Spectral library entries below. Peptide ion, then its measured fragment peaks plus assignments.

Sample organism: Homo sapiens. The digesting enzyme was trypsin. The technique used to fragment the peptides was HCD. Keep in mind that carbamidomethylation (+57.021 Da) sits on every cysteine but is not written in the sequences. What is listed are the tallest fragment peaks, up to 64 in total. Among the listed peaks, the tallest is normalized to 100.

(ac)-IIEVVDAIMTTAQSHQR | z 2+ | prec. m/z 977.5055
(128.107, 2.1%) (a1)
(175.119, 4.1%) (y1)
(201.124, 2.6%) (EV-CO internal)
(215.103, 1.6%) (VD internal)
(215.139, 3.5%) (IE-CO internal)
(229.119, 3.2%) (EV internal)
(241.192, 1.5%) (a2)
(243.134, 43.6%) (IE internal)
(269.186, 50.8%) (b2)
(286.140, 2.9%) (VDA internal)
(300.156, 2.3%) (DAI internal)
(303.178, 5.1%) (y2)
(314.172, 3.6%) (VVD internal)
(314.207, 1.7%)
(342.203, 8.5%) (IEV internal)
(370.234, 2.3%) (a3)
(385.209, 2.6%) (VVDA internal)
(398.229, 100.0%) (b3)
(423.210, 2.2%) (y3-NH3)
(425.203, 1.9%)
(440.237, 4.3%) (y3)
(441.272, 1.5%) (IEVV internal)
(443.214, 5.7%) (EVVD internal)
(469.303, 2.5%) (a4)
(497.298, 52.7%) (b4)
(510.241, 2.2%) (y4-NH3)
(514.250, 1.5%)
(527.269, 6.9%) (y4)
(556.298, 5.7%)
(596.366, 14.9%) (b5)
(655.329, 5.8%) (y5)
(709.337, 1.6%) (y6-NH3)
(711.395, 5.6%) (b6)
(726.366, 9.5%) (y6)
(782.431, 5.8%) (b7)
(827.413, 13.0%) (y7)
(910.453, 1.4%) (y8-H2O)
(911.436, 3.0%) (y8-NH3)
(928.461, 23.9%) (y8)
(979.484, 1.5%)
(995.560, 1.9%)
(996.506, 2.4%)
(997.496, 2.3%)
(1014.521, 1.4%)
(1015.482, 1.7%)
(1041.491, 2.2%) (y9-H2O)
(1042.478, 4.4%) (y9-NH3)
(1059.501, 52.9%) (y9)
(1154.573, 1.5%) (y10-H2O)
(1155.562, 2.2%) (y10-NH3)
(1172.585, 31.1%) (y10)
(1199.601, 1.5%)
(1226.603, 2.3%) (y11-NH3)
(1243.622, 26.8%) (y11)
(1314.620, 1.5%)
(1340.637, 2.2%) (y12-H2O)
(1341.631, 4.7%) (y12-NH3)
(1358.650, 44.0%) (y12)
(1439.706, 2.8%) (y13-H2O)
(1440.694, 4.0%) (y13-NH3)
(1457.718, 33.9%) (y13)
(1539.759, 1.6%) (y14-NH3)
(1556.787, 8.2%) (y14)
(1685.827, 5.6%) (y15)
Probability: 0.99